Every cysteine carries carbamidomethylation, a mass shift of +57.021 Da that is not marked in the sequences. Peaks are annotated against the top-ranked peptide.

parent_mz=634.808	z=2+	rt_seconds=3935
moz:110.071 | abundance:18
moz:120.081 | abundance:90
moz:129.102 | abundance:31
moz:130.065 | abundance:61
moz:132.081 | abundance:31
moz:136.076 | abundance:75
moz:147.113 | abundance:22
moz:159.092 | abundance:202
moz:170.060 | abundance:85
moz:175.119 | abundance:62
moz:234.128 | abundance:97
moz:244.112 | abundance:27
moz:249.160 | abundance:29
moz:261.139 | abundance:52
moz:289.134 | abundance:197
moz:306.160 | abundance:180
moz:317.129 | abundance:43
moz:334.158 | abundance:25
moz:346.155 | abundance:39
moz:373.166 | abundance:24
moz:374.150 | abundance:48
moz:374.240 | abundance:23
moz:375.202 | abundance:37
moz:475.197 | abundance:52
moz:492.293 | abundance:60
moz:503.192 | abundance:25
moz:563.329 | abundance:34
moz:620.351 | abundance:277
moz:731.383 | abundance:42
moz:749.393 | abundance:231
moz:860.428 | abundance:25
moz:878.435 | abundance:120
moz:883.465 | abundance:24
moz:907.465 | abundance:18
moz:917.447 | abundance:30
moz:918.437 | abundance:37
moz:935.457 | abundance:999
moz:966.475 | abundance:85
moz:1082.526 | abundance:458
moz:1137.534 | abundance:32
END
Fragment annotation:
  175.119 y1 +R
  492.293 y4 +GFL
  563.329 y5 +A
  620.351 y6 +G
  749.393 y7 +E
  375.202 y7++
  878.435 y8 +E
  935.457 y9 +G
  1082.526 y10 +F
  334.158 b2 +WF
  731.383 y7-H2O
  860.428 y8-H2O
  917.447 y9-H2O
  918.437 y9-NH3
  373.166 b3-H2O
  306.160 a2
  120.081 Imm-F
  159.092 Imm-W
Likeliest peptide: WFGEEGAGFLR (very strong)
Modified residues: none
Molecular formula: C60H81N15O16
Calculated mass: 1267.5986 Da
Share of listed intensity explained: 72%
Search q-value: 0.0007
Observed mass: 1267.601 Da
Order taken from the database: G8-L10

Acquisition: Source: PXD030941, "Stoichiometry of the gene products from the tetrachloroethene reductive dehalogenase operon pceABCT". The peptides come from proteins digested with trypsin. Measured on Orbitrap Exploris 480.